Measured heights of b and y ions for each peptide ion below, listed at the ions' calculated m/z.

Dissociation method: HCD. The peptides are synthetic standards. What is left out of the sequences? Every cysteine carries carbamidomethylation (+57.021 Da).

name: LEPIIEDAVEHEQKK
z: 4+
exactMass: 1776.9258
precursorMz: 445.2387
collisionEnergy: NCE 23
147.113   7.0 (y1+), 243.134   23.0 (b2+), 323.510   2.0 (y8+++),
335.188   4.0 (y5++), 340.187   16.0 (b3+), 361.852   5.0 (y9+++),
399.709   8.0 (y6++), 404.867   2.0 (y10+++), 442.561   7.0 (y11+++),
449.243   17.0 (y7++), 453.271   64.0 (b4+), 484.762   33.0 (y8++),
512.607   60.0 (y13+++), 542.275   95.0 (y9++), 566.355   27.0 (b5+),
606.796   100.0 (y10++), 663.338   17.0 (y11++), 669.368   6.0 (y5+),
695.397   2.0 (b6+), 719.880   3.0 (y12++), 798.410   6.0 (y6+)

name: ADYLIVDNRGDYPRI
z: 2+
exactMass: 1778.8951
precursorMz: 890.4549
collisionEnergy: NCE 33
187.071   1.8 (b2+), 350.135   41.1 (b3+), 385.256   10.7 (y3+),
463.219   28.6 (b4+), 495.759   85.7 (y8++), 548.319   100.0 (y4+),
553.273   3.6 (y9++), 576.303   7.1 (b5+), 602.807   5.4 (y10++),
659.349   5.4 (y11++), 715.891   3.6 (y12++), 720.367   7.1 (y6+),
790.398   1.8 (b7+), 797.423   91.1 (y13++), 824.908   12.5 (b14++),
990.512   3.6 (y8+), 1060.542   3.6 (b9+), 1105.538   1.8 (y9+),
1204.607   1.8 (y10+), 1232.591   64.3 (b11+), 1395.654   5.4 (b12+)

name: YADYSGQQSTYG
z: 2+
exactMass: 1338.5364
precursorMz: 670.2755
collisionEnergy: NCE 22
235.108   15.0 (b2+), 239.103   100.0 (y2+), 340.150   16.0 (y3+),
350.135   22.0 (b3+), 427.182   16.0 (y4+), 513.198   13.0 (b4+),
555.241   16.0 (y5+), 600.230   10.0 (b5+), 740.321   10.0 (y7+),
785.310   20.0 (b7+), 827.353   11.0 (y8+), 913.369   32.0 (b8+),
990.416   7.0 (y9+), 1000.401   17.0 (b9+), 1101.448   62.0 (b10+)

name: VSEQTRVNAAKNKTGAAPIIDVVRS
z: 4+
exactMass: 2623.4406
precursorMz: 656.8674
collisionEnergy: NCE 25
106.050   18.2 (y1+), 187.108   18.2 (b2+), 344.703   9.1 (y6++),
361.219   9.1 (y3+), 449.771   100.0 (y8++), 460.288   18.2 (y4+),
575.315   81.8 (y5+), 576.311   63.6 (b17+++), 608.662   45.5 (b18+++),
646.357   81.8 (b19+++), 684.052   27.3 (b20+++), 688.399   90.9 (y6+),
722.394   27.3 (b21+++), 801.483   18.2 (y7+), 813.454   27.3 (y23+++),
828.445   18.2 (b16++), 842.465   45.5 (y24+++), 863.963   81.8 (b17++),
898.536   36.4 (y8+), 969.032   27.3 (b19++)